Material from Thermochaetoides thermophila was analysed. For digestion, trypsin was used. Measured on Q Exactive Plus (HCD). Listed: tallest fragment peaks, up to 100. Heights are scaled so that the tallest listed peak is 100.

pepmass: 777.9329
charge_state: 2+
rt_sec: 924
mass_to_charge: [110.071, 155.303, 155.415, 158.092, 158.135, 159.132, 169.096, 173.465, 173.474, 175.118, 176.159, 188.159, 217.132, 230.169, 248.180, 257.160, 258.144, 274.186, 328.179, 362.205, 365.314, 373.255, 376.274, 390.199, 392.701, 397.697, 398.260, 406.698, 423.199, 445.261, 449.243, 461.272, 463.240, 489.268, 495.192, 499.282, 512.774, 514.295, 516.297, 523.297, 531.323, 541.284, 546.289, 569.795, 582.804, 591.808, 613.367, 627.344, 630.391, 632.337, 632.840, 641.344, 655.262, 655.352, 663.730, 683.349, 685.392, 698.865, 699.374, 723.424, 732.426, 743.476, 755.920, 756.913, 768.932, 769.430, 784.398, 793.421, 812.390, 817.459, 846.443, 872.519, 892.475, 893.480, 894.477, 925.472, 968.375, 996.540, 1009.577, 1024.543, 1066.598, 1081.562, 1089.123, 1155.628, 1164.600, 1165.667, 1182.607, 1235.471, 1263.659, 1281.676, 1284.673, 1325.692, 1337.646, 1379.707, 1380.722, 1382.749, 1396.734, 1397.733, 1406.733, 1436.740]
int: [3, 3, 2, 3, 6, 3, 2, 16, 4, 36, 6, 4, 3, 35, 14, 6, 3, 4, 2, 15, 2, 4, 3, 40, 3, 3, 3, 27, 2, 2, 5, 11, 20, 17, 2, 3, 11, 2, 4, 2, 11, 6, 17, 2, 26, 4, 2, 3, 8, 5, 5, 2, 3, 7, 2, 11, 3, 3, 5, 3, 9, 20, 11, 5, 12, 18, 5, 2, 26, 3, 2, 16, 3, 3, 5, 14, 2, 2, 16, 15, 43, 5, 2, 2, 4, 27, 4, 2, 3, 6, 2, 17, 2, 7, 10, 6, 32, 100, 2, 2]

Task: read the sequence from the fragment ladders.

Precursor at m/z 777.9329 and 2+, hence neutral mass 1553.851 Da.

The y-ion series, read from the C-terminus, with a start of 19.018 (water plus a proton):
y1 175.118: +156.100 = R
y2 274.186: +99.068 = V
y3 373.255: +99.069 = V
y5 531.323: +158.068 = a gap consistent with A + S, or G + T
y6 630.391: +99.068 = V
y7 743.476: +113.085 = L/I
y8 872.519: +129.043 = E
y9 1009.577: +137.058 = H
y10 1066.598: +57.021 = G
y11 1165.667: +99.069 = V
The gap from the last y ion to the whole peptide (MH+) is 389.19, which corresponds to C(+57.02) with the terminal +229.16

b ladder (N-terminus first), start = proton (1.007):
b1 390.199: +389.192 = C(+57.02) with the terminal +229.16
b2 489.268: +99.069 = V
b3 546.289: +57.021 = G
b4 683.349: +137.060 = H
b5 812.390: +129.041 = E
b6 925.472: +113.082 = L/I
b7 1024.543: +99.071 = V
b8 1081.562: +57.019 = G
b9 1182.607: +101.045 = T
b10 1281.676: +99.069 = V
From the final b ion to the whole peptide (MH+ minus water): 255.17 = a gap consistent with R + V

[TMT6plex]-C[Carbamidomethyl]VGHEIVGTVVR, calculated mass 1553.855 Da, is the peptide that was matched. Note that the steps do not separate L from I.

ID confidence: firm
Ions assigned:
H immonium 110.071
y1-NH3+ 158.092
y1+ 175.118
whole tag 230.169
y2-NH3+ 257.160
int(VGT) 258.144
y2+ 274.186
a1+ 362.205
y3+ 373.255
b1+ 390.199
int(VGHE) 423.199
a2+ 461.272
b6++ 463.240
b2+ 489.268
b7++ 512.774
y5-NH3+ 514.295
y5+ 531.323
b8++ 541.284
b3+ 546.289
b9-H2O++ 582.804
b9++ 591.808
y6-NH3+ 613.367
y6+ 630.391
b10-H2O++ 632.337
b10-H2O++ isotope 632.840
b10++ 641.344
a4+ 655.352
b4+ 683.349
y7+ 743.476
parent-H2O++ 768.932
parent-H2O++ isotope 769.430
a5+ 784.398
b5+ 812.390
y8+ 872.519
b6+ 925.472
a7+ 996.540
y9+ 1009.577
b7+ 1024.543
y10+ 1066.598
b8+ 1081.562
b9-H2O+ 1164.600
y11+ 1165.667
b9+ 1182.607
b10-H2O+ 1263.659
b10+ 1281.676